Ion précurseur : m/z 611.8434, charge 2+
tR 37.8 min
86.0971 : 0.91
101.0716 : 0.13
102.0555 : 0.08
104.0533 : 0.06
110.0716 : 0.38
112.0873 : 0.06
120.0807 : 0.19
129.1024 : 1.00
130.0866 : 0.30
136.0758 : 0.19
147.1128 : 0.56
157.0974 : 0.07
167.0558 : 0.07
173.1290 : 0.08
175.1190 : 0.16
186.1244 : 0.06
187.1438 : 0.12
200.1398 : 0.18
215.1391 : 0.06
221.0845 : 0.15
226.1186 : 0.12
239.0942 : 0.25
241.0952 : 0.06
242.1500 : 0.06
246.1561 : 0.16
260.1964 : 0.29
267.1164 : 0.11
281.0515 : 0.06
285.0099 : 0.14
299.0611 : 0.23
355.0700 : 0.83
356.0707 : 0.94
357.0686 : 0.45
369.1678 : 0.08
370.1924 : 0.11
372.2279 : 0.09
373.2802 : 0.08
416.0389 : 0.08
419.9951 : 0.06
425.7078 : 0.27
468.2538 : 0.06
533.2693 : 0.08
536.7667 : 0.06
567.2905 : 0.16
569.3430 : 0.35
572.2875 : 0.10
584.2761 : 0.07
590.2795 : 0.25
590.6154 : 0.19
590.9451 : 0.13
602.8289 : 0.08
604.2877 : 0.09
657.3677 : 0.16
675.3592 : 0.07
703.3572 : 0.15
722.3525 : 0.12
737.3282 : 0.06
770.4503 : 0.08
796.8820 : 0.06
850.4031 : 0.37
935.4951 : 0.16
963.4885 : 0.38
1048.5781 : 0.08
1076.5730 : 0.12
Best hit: ISRDSYQLLK
Estimated confidence: fairly confident, 90%
Mods: none
Chemical formula: C54H91N15O17
Monoisotopic mass: 1221.6717 Da
Mass error: +0.4 ppm
Explained intensity: 40%
Bonds covered: 4 of 9
Protein: Transcription initiation factor TFIID subunit 5 (Taf5, F8VPY2)
Location: 310-319
Order not fixed by the main ion series: I1-Y6
Ions assigned:
ion	m/z
imm(L/I)	86.0971
imm(Q)	101.0716
imm(R-NH3)	112.0873
y1-H2O	129.1024
y1-NH3	130.0866
imm(Y)	136.0758
y1	147.1128
a2	173.1290
y2	260.1964
y3	373.2802
b7²⁺	425.7078
b6	722.3525
b7	850.4031
a8	935.4951
b8	963.4885
a9	1048.5781
b9	1076.5730

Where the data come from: This one is from Mus musculus. Protease used: trypsin. Instrument used: Q Exactive HF-X. Fragmentation used: HCD.